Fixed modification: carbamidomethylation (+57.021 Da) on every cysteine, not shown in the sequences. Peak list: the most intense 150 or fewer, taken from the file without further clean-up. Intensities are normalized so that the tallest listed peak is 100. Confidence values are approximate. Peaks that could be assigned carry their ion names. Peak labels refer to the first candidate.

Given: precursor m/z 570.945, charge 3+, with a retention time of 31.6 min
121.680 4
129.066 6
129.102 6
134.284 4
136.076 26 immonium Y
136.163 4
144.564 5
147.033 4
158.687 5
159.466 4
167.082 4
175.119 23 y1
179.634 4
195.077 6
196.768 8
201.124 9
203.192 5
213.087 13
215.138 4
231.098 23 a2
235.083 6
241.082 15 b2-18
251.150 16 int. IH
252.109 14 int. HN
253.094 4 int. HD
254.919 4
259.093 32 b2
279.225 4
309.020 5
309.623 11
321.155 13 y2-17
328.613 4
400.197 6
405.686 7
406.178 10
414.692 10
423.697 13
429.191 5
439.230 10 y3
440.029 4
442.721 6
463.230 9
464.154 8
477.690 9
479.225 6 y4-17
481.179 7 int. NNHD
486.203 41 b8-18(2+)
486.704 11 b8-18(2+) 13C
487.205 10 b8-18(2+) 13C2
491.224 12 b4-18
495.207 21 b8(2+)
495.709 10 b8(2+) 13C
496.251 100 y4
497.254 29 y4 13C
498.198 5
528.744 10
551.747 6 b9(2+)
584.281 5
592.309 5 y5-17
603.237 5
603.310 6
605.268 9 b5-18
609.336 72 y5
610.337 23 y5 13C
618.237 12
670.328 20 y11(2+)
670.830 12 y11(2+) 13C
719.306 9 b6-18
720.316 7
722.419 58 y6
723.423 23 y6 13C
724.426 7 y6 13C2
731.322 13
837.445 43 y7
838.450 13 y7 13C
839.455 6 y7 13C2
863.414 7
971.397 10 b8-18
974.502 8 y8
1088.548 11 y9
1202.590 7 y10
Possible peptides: {"EEIHNNHDLIGTYR": "near certain"}
Chemical formula: C73H111N23O25
Bonds covered: 11 of 13
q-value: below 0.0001
Protein's organism: Dicentrarchus labrax
Order taken from the database: T12-Y13

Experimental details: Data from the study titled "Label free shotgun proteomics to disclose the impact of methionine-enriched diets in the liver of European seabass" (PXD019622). This one is from Dicentrarchus labrax. The protease used was trypsin. Note that the instrument was Q Exactive.